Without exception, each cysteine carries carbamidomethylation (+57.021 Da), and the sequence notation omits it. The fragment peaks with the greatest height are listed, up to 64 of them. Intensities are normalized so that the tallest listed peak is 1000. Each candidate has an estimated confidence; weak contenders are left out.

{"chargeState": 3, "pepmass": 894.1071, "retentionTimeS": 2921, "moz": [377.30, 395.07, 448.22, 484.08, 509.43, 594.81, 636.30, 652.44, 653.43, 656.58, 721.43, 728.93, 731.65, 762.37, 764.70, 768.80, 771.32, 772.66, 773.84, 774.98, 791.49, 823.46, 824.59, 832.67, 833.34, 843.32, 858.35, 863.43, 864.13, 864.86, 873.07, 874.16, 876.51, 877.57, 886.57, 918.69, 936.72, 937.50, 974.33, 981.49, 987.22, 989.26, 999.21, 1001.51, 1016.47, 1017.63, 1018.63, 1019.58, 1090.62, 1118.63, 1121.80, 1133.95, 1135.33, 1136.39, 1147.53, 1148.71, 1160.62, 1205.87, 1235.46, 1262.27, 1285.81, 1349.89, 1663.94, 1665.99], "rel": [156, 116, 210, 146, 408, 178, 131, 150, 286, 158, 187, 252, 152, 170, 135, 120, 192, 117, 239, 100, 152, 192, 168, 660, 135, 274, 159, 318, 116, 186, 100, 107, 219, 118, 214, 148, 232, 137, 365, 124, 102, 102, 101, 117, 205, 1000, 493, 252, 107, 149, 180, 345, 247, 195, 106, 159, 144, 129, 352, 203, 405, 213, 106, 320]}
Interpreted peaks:
* 377.30 = y3+ +SDR
* 448.22 = y4+ +A
* 762.37 = y7+ +GQE
* 863.43 = y8+ +T
* 1017.63 = y10+ +PG
* 509.43 = y10++
* 873.07 = y17++
* 823.46 = b8+
* 936.72 = b9+ +L
* 1663.94 = b16+
* 832.67 = b16++
* 1018.63 = y10+ isotope
Match: GLLLTHTSLPVAESDEPGTGQEASDR (90%)
PTMs: none; Matched intensity: 30%

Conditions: Organism: Cutibacterium granulosum DSM 20700. Proteins were digested with trypsin. Run on Orbitrap Fusion Lumos, fragmented with CID. MS2 resolution: low (0.5 m/z tolerance).